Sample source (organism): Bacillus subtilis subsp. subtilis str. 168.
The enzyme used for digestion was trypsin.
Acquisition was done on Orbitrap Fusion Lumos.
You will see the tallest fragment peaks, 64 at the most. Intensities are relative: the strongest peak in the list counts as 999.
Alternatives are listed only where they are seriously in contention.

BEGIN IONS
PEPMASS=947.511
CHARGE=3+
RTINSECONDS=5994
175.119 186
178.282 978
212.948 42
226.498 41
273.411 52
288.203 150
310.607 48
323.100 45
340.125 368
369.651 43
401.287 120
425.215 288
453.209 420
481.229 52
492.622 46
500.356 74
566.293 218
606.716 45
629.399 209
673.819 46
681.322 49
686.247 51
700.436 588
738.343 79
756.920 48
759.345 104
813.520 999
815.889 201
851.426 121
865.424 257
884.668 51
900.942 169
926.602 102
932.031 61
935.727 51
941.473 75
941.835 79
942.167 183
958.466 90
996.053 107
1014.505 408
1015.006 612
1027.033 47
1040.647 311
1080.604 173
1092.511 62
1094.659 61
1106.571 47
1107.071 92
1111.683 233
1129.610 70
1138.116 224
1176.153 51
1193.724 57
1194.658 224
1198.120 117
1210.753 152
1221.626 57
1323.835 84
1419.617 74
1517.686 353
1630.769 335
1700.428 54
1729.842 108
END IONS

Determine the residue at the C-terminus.
Arginine, written R.

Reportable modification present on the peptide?
Yes, report cyclisation to pyroglutamate on the N-terminus.

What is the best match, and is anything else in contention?
1) (pyro)-QNNLLDGIEGEHDVIVANILAEVILR - 99%

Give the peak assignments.
175.119 y1 | 288.203 y2 | 323.100 b3-NH3 | 340.125 b3 | 401.287 y3 | 425.215 a4 | 453.209 b4 | 500.356 y4 | 566.293 b5 | 629.399 y5 | 681.322 b6 | 700.436 y6 | 738.343 b7 | 759.345 b14^2 | 813.520 y7 | 815.889 b15^2 | 851.426 b8 | 865.424 b16^2 | 900.942 b17^2 | 926.602 y8 | 941.835 precursor-NH3^3 | 942.167 precursor-NH3^3+i | 1014.505 b19^2 | 1015.006 b19^2+i | 1040.647 y9 | 1080.604 y20^2 | 1094.659 y10-NH3 | 1106.571 b21^2 | 1107.071 b21^2+i | 1111.683 y10 | 1129.610 y21-NH3^2 | 1138.116 y21^2 | 1193.724 y11-NH3 | 1194.658 y22^2 | 1210.753 y11 | 1323.835 y12 | 1517.686 b14 | 1630.769 b15 | 1729.842 b16

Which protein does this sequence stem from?
Ribosomal protein L11 methyltransferase (prmA, P54460), residues 231 to 256.

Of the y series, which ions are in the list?
y1, y2, y3, y4, y5, y6, y7, y8, y9, y10, y11, y12, y20, y21 and y22.